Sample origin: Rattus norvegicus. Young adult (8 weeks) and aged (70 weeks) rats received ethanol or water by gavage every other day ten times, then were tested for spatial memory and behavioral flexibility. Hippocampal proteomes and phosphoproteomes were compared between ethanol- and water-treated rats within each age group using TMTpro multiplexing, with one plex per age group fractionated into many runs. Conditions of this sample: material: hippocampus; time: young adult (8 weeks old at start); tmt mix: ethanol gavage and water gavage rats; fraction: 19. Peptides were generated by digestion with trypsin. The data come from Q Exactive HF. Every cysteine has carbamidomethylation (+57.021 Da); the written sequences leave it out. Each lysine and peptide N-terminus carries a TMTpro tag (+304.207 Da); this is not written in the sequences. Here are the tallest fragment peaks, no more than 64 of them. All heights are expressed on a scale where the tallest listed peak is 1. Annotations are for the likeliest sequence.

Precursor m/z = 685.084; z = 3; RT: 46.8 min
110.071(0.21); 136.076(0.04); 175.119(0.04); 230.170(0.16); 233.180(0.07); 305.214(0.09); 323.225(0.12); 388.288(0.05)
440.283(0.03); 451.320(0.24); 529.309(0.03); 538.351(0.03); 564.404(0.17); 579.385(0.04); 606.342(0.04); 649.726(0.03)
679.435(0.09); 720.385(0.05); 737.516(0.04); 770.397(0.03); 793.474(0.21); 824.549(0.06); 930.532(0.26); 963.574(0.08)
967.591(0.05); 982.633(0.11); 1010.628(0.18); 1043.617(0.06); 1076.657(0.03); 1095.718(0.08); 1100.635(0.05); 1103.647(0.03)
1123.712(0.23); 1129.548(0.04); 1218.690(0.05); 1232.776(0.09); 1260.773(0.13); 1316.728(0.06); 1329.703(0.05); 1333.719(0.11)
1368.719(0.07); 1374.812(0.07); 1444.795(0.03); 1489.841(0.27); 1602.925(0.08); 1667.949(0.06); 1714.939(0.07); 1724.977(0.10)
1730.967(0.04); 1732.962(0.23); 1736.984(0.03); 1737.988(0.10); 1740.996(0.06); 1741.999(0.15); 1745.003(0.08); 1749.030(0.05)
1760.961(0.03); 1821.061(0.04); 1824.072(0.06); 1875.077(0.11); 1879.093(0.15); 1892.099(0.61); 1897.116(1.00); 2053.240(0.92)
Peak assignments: 451.320 y1; 564.404 y2; 679.435 y3; 793.474 y4; 930.532 y5; 1043.617 y6; 1316.728 y8; 737.516 b1; 824.549 b2; 1010.628 b3; 1123.712 b4; 1260.773 b5; 1374.812 b6; 1489.841 b7; 1602.925 b8; 606.342 y7-H2O++; 982.633 a3; 1095.718 a4; 1232.776 a5; 2053.240 p; 110.071 immonium H; 305.214 cleaved tag
ID: KSWLHNDLK [0.99]
Elemental formula: C76[13C]21H156N18[15N]6O23 | Theoretical neutral mass: 2052.2302 Da | Explained intensity: 46% | Bond coverage: 8 of 8 | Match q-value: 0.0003 | Precursor neutral mass: 2052.230 Da | Residues the ladder does not order: none